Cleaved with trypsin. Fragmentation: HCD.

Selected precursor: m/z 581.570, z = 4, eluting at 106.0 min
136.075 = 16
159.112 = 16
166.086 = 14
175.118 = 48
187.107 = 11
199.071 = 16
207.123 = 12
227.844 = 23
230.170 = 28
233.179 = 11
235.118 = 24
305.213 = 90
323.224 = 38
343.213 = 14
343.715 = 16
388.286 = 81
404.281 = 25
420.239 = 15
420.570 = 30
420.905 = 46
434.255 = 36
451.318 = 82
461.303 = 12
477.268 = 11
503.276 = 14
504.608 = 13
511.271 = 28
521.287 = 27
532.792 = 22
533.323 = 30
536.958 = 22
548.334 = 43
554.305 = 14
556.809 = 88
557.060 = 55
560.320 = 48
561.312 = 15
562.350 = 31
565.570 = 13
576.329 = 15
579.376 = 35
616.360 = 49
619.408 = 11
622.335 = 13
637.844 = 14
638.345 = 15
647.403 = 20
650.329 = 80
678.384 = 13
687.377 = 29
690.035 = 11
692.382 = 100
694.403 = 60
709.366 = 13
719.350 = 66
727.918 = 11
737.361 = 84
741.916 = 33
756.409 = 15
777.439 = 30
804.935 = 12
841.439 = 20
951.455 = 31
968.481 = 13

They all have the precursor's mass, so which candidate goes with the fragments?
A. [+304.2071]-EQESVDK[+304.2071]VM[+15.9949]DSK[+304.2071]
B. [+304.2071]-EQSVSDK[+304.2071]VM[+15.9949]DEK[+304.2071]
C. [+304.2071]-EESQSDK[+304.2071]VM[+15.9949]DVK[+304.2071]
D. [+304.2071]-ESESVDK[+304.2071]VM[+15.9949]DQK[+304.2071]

Choose D, [+304.2071]-ESESVDK[+304.2071]VM[+15.9949]DQK[+304.2071]. For the b and y ions, the match counts are 2 for A, 2 for B, 4 for C and 11 for D.

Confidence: firm
Fragment matches:
451.318,y(1)
579.376,y(2)
694.403,y(3)
841.439,y(4)
434.255,b(1)
521.287,b(2)
650.329,b(3)
737.361,b(4)
951.455,b(6)
692.382,b(7)++
741.916,b(8)++
562.350,y(2)-NH3
777.439,y(4)-CH4SO
503.276,b(2)-H2O
719.350,b(4)-H2O
622.335,a(3)
709.366,a(4)
565.570,precursor-CH4SO++++
647.403,int VDK[+304.2071]
305.213,intact tag